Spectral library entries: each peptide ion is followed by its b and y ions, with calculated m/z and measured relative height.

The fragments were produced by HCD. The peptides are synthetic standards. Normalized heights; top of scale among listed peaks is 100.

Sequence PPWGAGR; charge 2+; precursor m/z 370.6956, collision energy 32
175.119	9	y1+
195.113	3	b2+
232.140	2	y2+
273.643	2	y5++
303.178	6	y3+
322.169	59	y6++
360.199	77	y4+
546.278	100	y5+
566.272	1	b6+
643.331	93	y6+

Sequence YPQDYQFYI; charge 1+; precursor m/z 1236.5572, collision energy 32
261.123	14	b2+
389.182	15	b3+
504.209	100	b4+
667.272	29	b5+
795.331	37	b6+
942.399	23	b7+
1073.494	7	y8+

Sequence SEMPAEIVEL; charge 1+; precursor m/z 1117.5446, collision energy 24
261.145	1	y2+
348.122	3	b3+
360.213	1	y3+
445.175	2	b4+
473.297	3	y4+
516.212	4	b5+
602.340	6	y5+
645.255	38	b6+
758.339	100	b7+
770.429	62	y7+
857.407	89	b8+
901.470	16	y8+
986.450	54	b9+

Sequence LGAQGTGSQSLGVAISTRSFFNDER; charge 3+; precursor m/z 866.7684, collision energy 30
171.113	18	b2+
175.119	12	y1+
242.150	12	b3+
304.162	54	y2+
370.208	11	b4+
427.230	1	b5+
629.794	6	y10++
686.336	5	y11++
721.855	12	y12++
771.389	2	y13++
799.900	26	y14++
800.390	28	b9+
856.442	13	y15++
899.958	33	y16++
914.400	2	y7+
963.987	22	y17++
1007.503	23	y18++
1036.014	78	y19++
1086.538	35	y20++
1115.048	100	y21++
1171.549	4	y9+
1179.078	9	y22++
1243.107	5	y24++

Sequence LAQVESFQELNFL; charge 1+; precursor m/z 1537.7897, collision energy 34
185.128	14	b2+
279.170	7	y2+
313.187	100	b3+
412.255	26	b4+
541.298	24	b5+
628.330	22	b6+
763.398	2	y6+
775.398	10	b7+
903.457	9	b8+
1032.500	13	b9+

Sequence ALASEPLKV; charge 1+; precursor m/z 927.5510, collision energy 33
185.128	24	b2+
246.181	63	y2+
256.166	15	b3+
343.198	8	b4+
359.265	9	y3+
456.318	100	y4+
472.240	8	b5+
569.293	7	b6+
585.361	5	y5+
672.393	8	y6+
682.377	5	b7+
743.430	8	y7+
810.472	3	b8+
856.514	2	y8+

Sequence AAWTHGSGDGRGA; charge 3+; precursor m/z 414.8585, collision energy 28
143.081	22	b2+
147.076	1	y2+
238.117	1	y5++
303.178	1	y3+
329.161	1	b3+
360.199	27	y4+
407.184	100	y9++
457.707	43	y10++
475.226	4	y5+
532.247	10	y6+
550.747	34	y11++
577.260	5	b12++
586.266	23	y12++
619.279	14	y7+
676.301	62	y8+
813.360	18	y9+
914.407	5	y10+

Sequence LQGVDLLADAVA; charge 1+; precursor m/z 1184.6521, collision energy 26
242.150	10	b2+
299.171	9	b3+
398.240	13	b4+
513.267	37	b5+
559.309	6	y6+
626.351	57	b6+
739.435	58	b7+
810.472	40	b8+
925.499	68	b9+
996.536	100	b10+
1095.604	53	b11+